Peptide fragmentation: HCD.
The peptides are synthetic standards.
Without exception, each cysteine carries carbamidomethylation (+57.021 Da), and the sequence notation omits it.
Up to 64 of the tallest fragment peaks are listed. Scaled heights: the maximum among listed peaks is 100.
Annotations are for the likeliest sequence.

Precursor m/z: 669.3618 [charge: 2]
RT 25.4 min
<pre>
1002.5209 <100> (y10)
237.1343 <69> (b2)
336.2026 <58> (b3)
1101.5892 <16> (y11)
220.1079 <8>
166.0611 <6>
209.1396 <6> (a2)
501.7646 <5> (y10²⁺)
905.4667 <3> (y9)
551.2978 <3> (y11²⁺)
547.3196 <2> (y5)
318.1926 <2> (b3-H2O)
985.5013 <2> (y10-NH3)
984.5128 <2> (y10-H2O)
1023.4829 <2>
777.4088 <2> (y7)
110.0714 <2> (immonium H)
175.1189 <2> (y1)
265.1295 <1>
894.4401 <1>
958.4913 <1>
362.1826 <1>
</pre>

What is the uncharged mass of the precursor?
1336.709 Da, obtained as 2 × (m/z − 1.00728).

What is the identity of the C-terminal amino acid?
R = arginine.

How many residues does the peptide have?
Residue count: 13.

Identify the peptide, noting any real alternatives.
VHVPGATESATIR
Confidence in the match: confident